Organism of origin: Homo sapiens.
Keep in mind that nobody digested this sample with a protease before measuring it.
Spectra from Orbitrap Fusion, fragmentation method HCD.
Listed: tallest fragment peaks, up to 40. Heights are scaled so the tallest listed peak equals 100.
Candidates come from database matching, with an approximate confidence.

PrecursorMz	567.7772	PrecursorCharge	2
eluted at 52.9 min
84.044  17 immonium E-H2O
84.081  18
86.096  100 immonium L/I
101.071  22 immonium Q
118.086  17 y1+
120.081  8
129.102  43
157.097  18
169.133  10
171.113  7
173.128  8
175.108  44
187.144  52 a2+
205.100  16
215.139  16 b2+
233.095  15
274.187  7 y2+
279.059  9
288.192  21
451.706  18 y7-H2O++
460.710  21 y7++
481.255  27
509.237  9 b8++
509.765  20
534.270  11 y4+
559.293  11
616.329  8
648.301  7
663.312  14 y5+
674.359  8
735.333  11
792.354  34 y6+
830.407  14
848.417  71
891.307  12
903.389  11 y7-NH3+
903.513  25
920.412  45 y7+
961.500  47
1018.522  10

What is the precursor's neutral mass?
The value is 1133.540 Da, the product of (m/z − 1.00728) and 2.

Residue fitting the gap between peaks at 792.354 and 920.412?
The separation is 128.058, consistent with glutamine (Q) at residue mass 128.059.

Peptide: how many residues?
The peptide is 9 residues long.

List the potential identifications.
TLQEEMERV [0.99]
Likely interfering peptide: TMAKESSIIGV/2 at m/z 568.31, with y2+ 175.11, b2+ 233.10, y3+ 288.19, b6+ 648.30, b7+ 735.33, b8+ 848.42, y9+ 903.51, b9+ 961.50, b10+ 1018.52